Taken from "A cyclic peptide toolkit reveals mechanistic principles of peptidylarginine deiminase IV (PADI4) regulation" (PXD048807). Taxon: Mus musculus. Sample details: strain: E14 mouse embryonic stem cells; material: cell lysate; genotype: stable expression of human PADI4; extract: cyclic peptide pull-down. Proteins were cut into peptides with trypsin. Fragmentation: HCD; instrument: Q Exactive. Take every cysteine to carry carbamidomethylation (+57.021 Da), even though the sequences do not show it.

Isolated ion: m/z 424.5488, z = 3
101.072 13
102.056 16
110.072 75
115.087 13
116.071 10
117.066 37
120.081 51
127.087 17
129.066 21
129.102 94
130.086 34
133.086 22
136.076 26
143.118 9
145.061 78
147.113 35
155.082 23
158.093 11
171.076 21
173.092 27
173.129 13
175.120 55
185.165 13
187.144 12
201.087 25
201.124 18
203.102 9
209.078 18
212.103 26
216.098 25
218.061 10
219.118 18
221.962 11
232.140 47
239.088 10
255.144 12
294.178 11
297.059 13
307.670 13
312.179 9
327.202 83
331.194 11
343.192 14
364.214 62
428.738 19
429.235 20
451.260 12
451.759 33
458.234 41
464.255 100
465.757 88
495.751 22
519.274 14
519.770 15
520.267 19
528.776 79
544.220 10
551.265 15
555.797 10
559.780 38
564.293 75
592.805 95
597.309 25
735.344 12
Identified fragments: y(1) at 175.120, y(2) at 232.140, y(4) at 458.234, y(5)(2+) at 307.670, y(6)(2+) at 364.214, y(7)(2+) at 428.738, y(8)(2+) at 464.255, y(9)(2+) at 528.776, y(10)(2+) at 564.293, y(11)(2+) at 592.805, b(2) at 145.061, b(3) at 216.098, y(1)-NH3 at 158.093, y(5)-NH3 at 597.309, y(9)-H2O(2+) at 519.770, y(9)-NH3(2+) at 520.267, a(2) at 117.066, internal GA-CO at 101.072, internal GA at 129.066, internal AE-CO at 173.092, internal AE at 201.087, imm E at 102.056, y(7)(2+)+i at 429.235
Proposed sequence: SGAEAELRPEGR (confidence 99%)
Mods: none | Mass error: -1.6 ppm | Share of listed intensity explained: 48% | Cleavages seen: 10 of 11 | From protein: Serine/threonine-protein kinase MRCK gamma (Cdc42bpg, Q80UW5) | Residues: 837-848 | Observed mass: 1270.625 Da | Order not fixed by the main ion series: P9-E10